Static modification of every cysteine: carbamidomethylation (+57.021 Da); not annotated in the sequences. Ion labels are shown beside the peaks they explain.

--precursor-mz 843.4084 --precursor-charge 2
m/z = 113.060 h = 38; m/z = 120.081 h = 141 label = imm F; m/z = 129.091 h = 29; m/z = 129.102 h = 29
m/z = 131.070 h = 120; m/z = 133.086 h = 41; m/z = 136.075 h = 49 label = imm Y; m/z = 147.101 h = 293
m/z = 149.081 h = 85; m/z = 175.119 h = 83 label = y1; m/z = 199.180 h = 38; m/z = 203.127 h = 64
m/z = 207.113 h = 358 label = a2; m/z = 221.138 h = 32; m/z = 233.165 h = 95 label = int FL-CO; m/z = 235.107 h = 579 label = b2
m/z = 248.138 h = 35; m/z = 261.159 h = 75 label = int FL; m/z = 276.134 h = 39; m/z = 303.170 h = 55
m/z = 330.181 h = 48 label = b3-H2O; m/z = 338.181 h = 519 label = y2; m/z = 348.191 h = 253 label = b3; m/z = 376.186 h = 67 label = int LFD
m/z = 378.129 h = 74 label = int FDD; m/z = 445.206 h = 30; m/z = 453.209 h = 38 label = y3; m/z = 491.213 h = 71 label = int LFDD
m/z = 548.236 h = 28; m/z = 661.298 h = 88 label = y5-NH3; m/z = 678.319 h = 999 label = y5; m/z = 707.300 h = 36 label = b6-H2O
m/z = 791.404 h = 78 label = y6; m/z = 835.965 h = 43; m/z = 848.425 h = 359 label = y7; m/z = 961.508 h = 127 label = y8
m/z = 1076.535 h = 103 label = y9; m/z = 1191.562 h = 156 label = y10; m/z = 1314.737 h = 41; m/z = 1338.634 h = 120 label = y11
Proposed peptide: SFLFDDLGIPQDYR (confident)
Elemental formula: C78H112N18O24
Precursor error: -4.4 ppm
Intensity explained: 81%
Termini: one end was not made by the enzyme
Residues the ladder does not order: S1-F2, P10-Q11

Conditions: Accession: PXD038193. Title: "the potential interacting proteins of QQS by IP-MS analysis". Species sampled: Arabidopsis thaliana. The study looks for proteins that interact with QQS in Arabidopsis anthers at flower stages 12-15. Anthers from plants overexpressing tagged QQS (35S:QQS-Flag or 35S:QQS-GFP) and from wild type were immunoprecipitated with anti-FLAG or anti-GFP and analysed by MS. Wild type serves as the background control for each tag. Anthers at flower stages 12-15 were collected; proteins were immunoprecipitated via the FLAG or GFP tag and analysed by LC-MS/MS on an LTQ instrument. The protease used was trypsin. Instrument and fragmentation method: LTQ, HCD.